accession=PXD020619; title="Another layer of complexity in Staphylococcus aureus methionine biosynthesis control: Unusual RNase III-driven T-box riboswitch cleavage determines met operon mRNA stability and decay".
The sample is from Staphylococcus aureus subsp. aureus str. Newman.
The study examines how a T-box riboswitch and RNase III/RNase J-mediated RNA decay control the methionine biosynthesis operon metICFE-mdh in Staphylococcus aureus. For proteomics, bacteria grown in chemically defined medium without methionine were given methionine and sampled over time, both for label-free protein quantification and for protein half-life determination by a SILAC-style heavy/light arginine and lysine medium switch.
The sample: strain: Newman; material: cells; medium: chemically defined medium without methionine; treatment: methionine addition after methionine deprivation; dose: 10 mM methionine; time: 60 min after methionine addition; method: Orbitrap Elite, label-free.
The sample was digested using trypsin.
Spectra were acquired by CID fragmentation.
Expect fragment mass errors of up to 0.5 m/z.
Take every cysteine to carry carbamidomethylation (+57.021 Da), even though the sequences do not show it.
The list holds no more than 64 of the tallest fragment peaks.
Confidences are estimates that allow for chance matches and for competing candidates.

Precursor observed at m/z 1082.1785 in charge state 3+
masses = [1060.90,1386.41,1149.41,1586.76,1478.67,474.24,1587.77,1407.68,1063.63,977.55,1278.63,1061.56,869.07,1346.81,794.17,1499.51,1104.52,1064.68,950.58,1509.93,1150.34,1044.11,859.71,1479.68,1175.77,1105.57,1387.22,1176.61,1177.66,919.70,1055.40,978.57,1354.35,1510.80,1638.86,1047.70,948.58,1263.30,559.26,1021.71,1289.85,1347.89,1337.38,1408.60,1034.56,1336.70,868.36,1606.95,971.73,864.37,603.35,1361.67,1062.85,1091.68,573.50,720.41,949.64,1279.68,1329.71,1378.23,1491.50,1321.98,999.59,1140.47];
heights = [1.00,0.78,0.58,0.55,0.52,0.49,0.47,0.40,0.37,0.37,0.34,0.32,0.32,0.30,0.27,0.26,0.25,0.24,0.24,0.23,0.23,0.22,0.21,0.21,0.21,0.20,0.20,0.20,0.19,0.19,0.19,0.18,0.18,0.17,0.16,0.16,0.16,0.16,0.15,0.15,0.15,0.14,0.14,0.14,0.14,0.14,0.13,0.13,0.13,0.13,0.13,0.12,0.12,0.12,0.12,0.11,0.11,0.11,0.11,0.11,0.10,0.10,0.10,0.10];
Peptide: DTDRDNFLTAEEAKEYGLIDEVM[Oxidation]VPETK
Match confidence: 99%
Molecular formula: C139H218N34O53S
Error: +0.2 ppm
Bond coverage: 17 of 27
Source protein: ATP-dependent Clp protease proteolytic subunit (clpP, A6QF76)
Organism: Staphylococcus aureus
Precursor neutral mass: 3243.514 Da
Residues the ladder does not order: T2-D5, N6-F7, T9-E11, E21-V22, P25-E26, T27-K28
Annotated peaks: 474.24 is y4; 573.50 is y5; 603.35 is b5; 720.41 is y6; 864.37 is b7; 868.36 is b15²⁺; 919.70 is y16²⁺; 948.58 is y8; 949.64 is y8+i; 977.55 is b8; 1044.11 is y27³⁺; 1061.56 is b9-NH3; 1063.63 is y9; 1064.68 is y9+i; 1091.68 is b19²⁺; 1149.41 is b20²⁺ or b10; 1263.30 is b22²⁺; 1278.63 is b11; 1279.68 is b11+i; 1289.85 is y11; 1321.98 is y23²⁺; 1329.71 is y12-NH3; 1336.70 is b23²⁺; 1346.81 is y12; 1347.89 is y12+i; 1386.41 is b24²⁺; 1407.68 is b12; 1408.60 is b12+i; 1478.67 is b13; 1479.68 is b13+i; 1499.51 is b26²⁺; 1509.93 is y13; 1510.80 is y13+i; 1606.95 is b14; 1638.86 is y14